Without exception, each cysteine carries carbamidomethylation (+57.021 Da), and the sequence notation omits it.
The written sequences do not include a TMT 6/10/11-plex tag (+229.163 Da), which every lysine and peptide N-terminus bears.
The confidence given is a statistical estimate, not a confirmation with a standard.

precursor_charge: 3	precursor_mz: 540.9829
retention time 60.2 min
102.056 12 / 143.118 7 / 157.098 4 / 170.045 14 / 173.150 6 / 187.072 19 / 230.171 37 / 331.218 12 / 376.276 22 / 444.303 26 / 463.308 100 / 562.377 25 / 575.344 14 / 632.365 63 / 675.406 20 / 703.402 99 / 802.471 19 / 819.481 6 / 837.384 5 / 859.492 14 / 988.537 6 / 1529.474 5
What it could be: {"TIMGAVGEAVSK": "high"}
Modified residues: only the fixed ones
Molecular formula: C65[13C]8H127N15[15N]2O21S
Monoisotopic mass: 1619.9322 Da
Precursor mass error: -3.3 ppm
Bonds covered: 11 of 11
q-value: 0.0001
Protein match: Hemoglobin subunit alpha (hbaa1, Q803Z5)
Neutral mass: 1619.927 Da
Stretches of unproven order: none
Matched peaks: 102.056 = imm E | 157.098 = internal-VG | 187.072 = internal-GE | 230.171 = whole tag | 331.218 = b1 | 376.276 = y1 | 444.303 = b2 | 463.308 = y2 | 562.377 = y3 | 575.344 = b3 | 632.365 = b4 | 675.406 = a5 | 703.402 = b5 | 802.471 = b6 | 819.481 = y6 | 859.492 = b7 | 988.537 = b8

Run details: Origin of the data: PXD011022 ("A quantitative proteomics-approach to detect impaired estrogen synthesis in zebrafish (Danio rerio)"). Derived from Danio rerio. Sample details: material: liver; time: 21 days exposure. Cleavage enzyme: trypsin. Measured on Q Exactive.